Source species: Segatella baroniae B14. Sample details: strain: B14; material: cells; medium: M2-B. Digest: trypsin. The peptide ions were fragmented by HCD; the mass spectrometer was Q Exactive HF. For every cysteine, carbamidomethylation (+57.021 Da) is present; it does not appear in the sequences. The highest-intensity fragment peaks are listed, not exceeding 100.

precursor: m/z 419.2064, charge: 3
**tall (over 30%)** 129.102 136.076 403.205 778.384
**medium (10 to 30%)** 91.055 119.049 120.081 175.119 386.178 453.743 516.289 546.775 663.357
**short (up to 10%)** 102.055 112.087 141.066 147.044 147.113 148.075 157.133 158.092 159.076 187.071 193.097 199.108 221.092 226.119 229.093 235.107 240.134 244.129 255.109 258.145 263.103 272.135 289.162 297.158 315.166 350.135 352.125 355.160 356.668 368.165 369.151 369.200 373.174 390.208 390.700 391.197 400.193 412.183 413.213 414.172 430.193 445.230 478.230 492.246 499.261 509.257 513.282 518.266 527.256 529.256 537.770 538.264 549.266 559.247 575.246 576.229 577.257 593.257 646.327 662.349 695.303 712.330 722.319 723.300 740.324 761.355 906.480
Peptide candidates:
1) YGEKDFINNR [confident]
Molecular formula: C55H82N16O18 | Monoisotopic mass: 1254.5993 Da | Share of listed intensity explained: 75% | Cleavages seen: 9 of 9 | Source protein: Peptidase, M16 family (PBR_1208, D8DZ96) | Protein positions: 564-573 | Observed mass: 1254.597 Da | Residues whose order the peaks leave open: none
Explained peaks:
  136.076 imm Y
  403.205 y3
  778.384 y6
  663.357 y5
  516.289 y4
  120.081 imm F
  453.743 y7(2+)
  546.775 y9(2+)
  175.119 y1
  386.178 y3-NH3
  740.324 b6
  289.162 y2
  430.193 internal GEKD
  240.134 internal EK-H2O
  906.480 y7
  576.229 b5-NH3
  593.257 b5
  272.135 y2-NH3
  159.076 internal GE-CO
  221.092 b2
  712.330 a6
  445.230 y7-NH3(2+)
  575.246 b5-H2O
  391.197 internal KDF
  193.097 a2
  187.071 internal GE
  538.264 y9-NH3(2+)
  723.300 b6-NH3
  761.355 y6-NH3
  509.257 y8-H2O(2+)
  244.129 internal KD
  499.261 y4-NH3
  646.327 y5-NH3
  158.092 y1-NH3
  537.770 y9-H2O(2+)
  102.055 imm E
  373.174 internal EKD
  263.103 internal DF
  112.087 imm R-NH3
  355.160 internal EKD-H2O
  315.166 internal GEK
  350.135 b3
  229.093 internal NN
  235.107 internal DF-CO
  297.158 internal GEK-H2O
  478.230 b4
  518.266 y8(2+)
  722.319 b6-H2O
  258.145 internal EK